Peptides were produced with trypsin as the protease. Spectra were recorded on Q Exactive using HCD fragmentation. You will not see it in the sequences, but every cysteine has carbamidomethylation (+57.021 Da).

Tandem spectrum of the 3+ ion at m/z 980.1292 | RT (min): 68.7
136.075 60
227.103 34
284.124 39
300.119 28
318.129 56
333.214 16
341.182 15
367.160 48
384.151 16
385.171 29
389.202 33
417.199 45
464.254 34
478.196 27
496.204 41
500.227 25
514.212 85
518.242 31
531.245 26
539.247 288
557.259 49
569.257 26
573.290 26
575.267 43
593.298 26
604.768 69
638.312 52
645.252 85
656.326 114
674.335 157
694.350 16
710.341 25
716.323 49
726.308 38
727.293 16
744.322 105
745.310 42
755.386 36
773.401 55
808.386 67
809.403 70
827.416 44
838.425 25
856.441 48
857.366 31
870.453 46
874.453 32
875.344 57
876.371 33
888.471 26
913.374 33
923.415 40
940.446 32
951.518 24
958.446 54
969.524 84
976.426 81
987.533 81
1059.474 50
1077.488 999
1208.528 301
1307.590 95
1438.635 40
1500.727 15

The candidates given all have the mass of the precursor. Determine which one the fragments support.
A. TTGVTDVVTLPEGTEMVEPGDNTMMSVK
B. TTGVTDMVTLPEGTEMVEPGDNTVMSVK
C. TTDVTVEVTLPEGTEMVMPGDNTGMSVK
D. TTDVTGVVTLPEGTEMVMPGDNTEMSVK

D
Matched b and y ions: 13 for A, 4 for B, 5 for C and 21 for D.

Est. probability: 0.99
Peak labels:
ion	m/z
int(PE)	227.103
int(PEG)	284.124
b(3)-H2O	300.119
b(3)	318.129
y(3)	333.214
int(PGDN)	384.151
int(PEGT)	385.171
a(4)	389.202
b(4)	417.199
y(4)	464.254
int(PEGTE)	514.212
b(5)	518.242
y(10)^2+	539.247
b(6)-H2O	557.259
b(6)	575.267
y(5)	593.298
y(11)^2+	604.768
int(PEGTEM)	645.252
b(7)-H2O	656.326
b(7)	674.335
y(6)	694.350
b(8)-H2O	755.386
b(8)	773.401
y(7)	808.386
b(9)-H2O	856.441
b(9)	874.453
y(8)	923.415
b(10)-H2O	969.524
y(18)^2+	976.426
b(10)	987.533
y(10)-H2O	1059.474
y(10)	1077.488
y(11)	1208.528
y(12)	1307.590
y(13)	1438.635